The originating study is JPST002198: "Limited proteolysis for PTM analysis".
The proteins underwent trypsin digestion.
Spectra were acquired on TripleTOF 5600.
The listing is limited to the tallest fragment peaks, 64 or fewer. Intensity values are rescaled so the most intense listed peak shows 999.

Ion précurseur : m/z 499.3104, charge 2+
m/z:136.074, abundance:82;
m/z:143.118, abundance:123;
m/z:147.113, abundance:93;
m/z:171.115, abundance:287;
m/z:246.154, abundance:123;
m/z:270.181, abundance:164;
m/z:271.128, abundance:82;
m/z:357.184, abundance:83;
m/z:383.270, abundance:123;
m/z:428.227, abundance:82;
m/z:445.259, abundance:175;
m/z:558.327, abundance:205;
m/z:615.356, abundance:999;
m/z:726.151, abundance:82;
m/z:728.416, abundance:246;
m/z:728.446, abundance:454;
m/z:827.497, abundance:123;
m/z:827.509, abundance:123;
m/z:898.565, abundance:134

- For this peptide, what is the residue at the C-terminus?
  Residue: arginine (R).

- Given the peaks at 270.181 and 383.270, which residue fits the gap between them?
  Subtraction gives 113.089, which matches the residue mass of leucine or isoleucine (L/I) (113.084).

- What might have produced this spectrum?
    VAVLGLAQAR (near certain, 99%)

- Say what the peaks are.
  y(2): 246.154
y(4): 445.259
y(5): 558.327
y(6): 615.356
y(7): 728.446
y(8): 827.509
y(9): 898.565
b(2): 171.115
b(3): 270.181
b(4): 383.270
y(3)-NH3: 357.184
y(4)-NH3: 428.227
a(2): 143.118

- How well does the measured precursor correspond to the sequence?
  The computed m/z is 499.3113; the error is therefore -1.8 ppm.

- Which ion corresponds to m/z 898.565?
  The m/z 898.565 peak is y(9), meaning the last 9 residues (AVLGLAQAR), charge 1+.

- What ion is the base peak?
  That's y(6) at m/z 615.356, in other words the last 6 residues (GLAQAR), charge 1+.